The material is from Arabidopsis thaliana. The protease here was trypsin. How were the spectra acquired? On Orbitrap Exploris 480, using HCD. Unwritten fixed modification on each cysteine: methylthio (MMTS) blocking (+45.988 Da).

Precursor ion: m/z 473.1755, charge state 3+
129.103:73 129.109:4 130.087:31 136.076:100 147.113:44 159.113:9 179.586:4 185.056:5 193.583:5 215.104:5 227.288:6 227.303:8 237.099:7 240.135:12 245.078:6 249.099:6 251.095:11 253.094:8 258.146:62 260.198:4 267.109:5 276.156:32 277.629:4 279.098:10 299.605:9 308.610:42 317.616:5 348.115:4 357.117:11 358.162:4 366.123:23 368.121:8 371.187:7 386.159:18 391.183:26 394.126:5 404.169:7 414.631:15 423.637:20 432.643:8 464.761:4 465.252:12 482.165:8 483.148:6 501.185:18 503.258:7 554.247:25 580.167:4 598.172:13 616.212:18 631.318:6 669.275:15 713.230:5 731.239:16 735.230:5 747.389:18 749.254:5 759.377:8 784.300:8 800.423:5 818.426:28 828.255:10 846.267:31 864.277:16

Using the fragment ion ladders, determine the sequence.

Neutral precursor mass: 1416.505 Da, from m/z 473.1755 at charge 3+.

Reading from the C-terminal end, the y series starts at water plus a proton (19.018):
y1 147.113: +128.095 = K
y2 276.156: +129.043 = E
y3 391.183: +115.027 = D
y4 554.247: +163.064 = Y
y5 669.275: +115.028 = D
y6 784.300: +115.025 = D
MH+ - last y ion: 633.21 = a gap of unknown composition

b ions read from the N-terminal end; the starting point is a proton (1.007):
b2 267.109: +266.102 = tentatively E + H, order unknown
b3 404.169: +137.060 = H
b? 749.254: +345.085 = a gap of unknown composition
b? 864.277: +115.023 = D

Joining the ladders at b 404.169 and y 784.300: 230.05 = possibly D + D

So far the sequence reads [gap 266.102]H[gap 230.05]DDYDEK, with masses in place of the unread parts.

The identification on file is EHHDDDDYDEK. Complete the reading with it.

- EH: calculated 266.102, observed 266.102
- DD: calculated 230.054, observed 230.05
Its calculated mass is 1416.507 Da, and the precursor gives 1416.505.

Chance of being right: 0.99
Assigned peaks: 136.076 imm(Y), 129.103 y1-H2O, 258.146 y2-H2O, 147.113 y1, 308.610 b5-H2O++, 276.156 y2, 846.267 b7-H2O, 130.087 y1-NH3, 391.183 y3, 554.247 y4, 366.123 b6-H2O++, 423.637 b7-H2O++, 616.212 b5-H2O, 501.185 b4-H2O, 386.159 b3-H2O, 731.239 b6-H2O, 864.277 b7, 669.275 y5, 251.095 b4-H2O++, 279.098 internal DY, 784.300 y6, 432.643 b7++, 253.094 internal HD, 368.121 internal HDD, 404.169 b3, 245.078 internal DE, 249.099 b2-H2O, 483.148 internal HDDD, 267.109 b2, 749.254 b6, 193.583 b3-H2O++, 317.616 b5++, 394.126 internal DDY, 277.629 y4++